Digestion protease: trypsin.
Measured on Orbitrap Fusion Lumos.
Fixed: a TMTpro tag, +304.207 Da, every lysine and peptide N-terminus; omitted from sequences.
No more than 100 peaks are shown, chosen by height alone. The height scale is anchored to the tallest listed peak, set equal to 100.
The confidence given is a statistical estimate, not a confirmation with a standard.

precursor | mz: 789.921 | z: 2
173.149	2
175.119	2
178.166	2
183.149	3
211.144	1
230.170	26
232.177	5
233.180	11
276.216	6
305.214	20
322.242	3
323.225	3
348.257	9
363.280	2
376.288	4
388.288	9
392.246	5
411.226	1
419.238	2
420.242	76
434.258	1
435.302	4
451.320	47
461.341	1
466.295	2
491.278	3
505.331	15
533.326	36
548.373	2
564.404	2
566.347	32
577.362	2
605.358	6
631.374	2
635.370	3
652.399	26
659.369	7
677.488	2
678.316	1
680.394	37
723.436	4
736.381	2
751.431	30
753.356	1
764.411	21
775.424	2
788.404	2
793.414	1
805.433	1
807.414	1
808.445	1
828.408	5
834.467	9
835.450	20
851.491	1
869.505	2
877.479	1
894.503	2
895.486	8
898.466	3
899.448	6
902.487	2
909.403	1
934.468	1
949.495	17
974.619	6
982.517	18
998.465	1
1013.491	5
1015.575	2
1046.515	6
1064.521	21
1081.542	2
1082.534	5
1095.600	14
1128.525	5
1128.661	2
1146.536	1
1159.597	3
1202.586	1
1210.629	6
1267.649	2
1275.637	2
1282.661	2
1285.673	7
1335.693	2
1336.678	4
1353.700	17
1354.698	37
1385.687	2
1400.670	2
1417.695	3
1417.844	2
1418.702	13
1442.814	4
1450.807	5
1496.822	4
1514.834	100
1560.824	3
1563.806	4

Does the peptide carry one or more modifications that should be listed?
Yes, list oxidation on M5.

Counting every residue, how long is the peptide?
Residue count: 8.

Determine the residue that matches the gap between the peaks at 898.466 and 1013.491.
A difference of 115.025 is observed; it matches aspartate (D), residue mass 115.027.

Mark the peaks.
451.320 y1 +K, 566.347 y2 +D, 828.408 y4 +M(ox)D, 899.448 y5 +A, 1046.515 y6 +F, 1159.597 y7 +I, 420.242 b1 +D, 533.326 b2 +I, 680.394 b3 +F, 751.431 b4 +A, 898.466 b5 +M(ox), 1013.491 b6 +D, 1128.525 b7 +D, 764.411 y4-CH4SO, 835.450 y5-CH4SO, 982.517 y6-CH4SO, 1095.600 y7-CH4SO, 834.467 b5-CH4SO, 949.495 b6-CH4SO, 1064.521 b7-CH4SO, 392.246 a1, 505.331 a2, 652.399 a3, 723.436 a4, 305.214 cleaved tag

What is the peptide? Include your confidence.
DIFAM(ox)DDK (confident, 99%)